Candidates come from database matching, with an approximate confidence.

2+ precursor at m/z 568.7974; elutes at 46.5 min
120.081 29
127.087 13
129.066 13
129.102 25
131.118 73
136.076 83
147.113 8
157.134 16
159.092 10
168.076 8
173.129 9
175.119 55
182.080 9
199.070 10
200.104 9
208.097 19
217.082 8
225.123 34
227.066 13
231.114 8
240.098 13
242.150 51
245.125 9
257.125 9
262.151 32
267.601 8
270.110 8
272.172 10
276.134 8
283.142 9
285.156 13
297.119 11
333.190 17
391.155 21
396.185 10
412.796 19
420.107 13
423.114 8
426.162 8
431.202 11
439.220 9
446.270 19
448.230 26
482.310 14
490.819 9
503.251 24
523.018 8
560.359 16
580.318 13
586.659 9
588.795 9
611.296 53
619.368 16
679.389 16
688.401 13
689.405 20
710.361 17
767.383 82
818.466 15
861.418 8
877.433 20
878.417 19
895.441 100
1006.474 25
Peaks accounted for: 175.12 (y1), 262.15 (y2), 448.23 (y3), 611.30 (y4), 710.36 (y5), 767.38 (y6), 895.44 (y7), 242.15 (b2), 245.13 (y2-NH3), 431.20 (y3-NH3), 877.43 (y7-H2O), 878.42 (y7-NH3), 439.22 (y7-H2O++), 1006.47 (y8-NH3), 503.25 (y8-H2O++), 225.12 (b2-NH3), 257.13 (internal QQ), 285.16 (internal QGV), 136.08 (Y immonium), 159.09 (W immonium)
Assignment: LQQGVYWSR (confident)
Modified residues: none
Chemical formula: C52H77N15O14
Calculated mass: 1135.5774 Da
Intensity explained: 53%
Cleavages seen: 7 of 8
Measured neutral mass: 1135.580 Da

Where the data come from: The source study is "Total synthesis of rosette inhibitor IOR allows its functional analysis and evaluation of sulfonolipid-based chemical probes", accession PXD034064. The sample was digested using trypsin.